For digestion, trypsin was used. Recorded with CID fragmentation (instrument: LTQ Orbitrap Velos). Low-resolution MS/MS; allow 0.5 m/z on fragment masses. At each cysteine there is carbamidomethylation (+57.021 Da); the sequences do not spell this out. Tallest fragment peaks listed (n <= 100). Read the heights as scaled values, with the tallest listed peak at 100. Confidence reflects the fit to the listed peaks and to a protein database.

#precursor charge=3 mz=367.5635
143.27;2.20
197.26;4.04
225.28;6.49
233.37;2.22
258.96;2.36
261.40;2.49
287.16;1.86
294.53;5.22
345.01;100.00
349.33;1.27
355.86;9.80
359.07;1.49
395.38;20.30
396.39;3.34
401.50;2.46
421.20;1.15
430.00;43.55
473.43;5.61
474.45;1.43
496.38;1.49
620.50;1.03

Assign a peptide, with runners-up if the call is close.
1. ELGITALHIK[Label:13C(6)] (99%)

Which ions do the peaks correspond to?
258.96 y4++; 294.53 y5++; 345.01 y6++; 401.50 y7++; 430.00 y8++; 395.38 b4-H2O; 396.39 b4-H2O 13C

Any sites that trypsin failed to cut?
Zero.

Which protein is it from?
Small ribosomal subunit protein uS11 (RPS14, P62263), residues 87 to 96.

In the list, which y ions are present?
y4, y5, y6, y7 and y8.